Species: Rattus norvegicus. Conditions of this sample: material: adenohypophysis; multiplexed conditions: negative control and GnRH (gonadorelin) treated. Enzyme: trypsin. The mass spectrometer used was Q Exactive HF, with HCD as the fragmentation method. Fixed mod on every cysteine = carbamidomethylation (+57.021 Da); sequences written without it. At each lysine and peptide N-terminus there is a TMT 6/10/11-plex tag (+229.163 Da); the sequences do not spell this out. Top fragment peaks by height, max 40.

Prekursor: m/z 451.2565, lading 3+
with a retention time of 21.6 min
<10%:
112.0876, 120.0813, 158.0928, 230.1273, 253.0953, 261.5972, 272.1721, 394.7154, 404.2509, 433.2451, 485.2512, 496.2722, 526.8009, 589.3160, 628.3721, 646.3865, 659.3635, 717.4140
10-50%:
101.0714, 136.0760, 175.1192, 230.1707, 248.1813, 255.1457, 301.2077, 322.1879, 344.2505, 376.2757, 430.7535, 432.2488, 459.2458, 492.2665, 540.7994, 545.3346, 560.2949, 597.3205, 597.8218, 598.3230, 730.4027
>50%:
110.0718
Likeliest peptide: FDACKPR [strong, 90%]
Modified residues: only the fixed ones; Formula: C54[13C]8H100N14[15N]2O15S; Theoretical neutral mass: 1350.7484 Da; Precursor mass error: -0.5 ppm; Intensity explained: 29%; Bond coverage: 3 of 6; Precursor neutral mass: 1350.748 Da; Order not shown by the fragments: F1-D2, A3-K5
Fragment ions:
112.0876  R-17 immonium
120.0813  F immonium
158.0928  y_1-17
175.1192  y_1
230.1707  whole tag
255.1457  y_2-17
272.1721  y_2
430.7535  y_5^2
492.2665  b_2
540.7994  b_5^2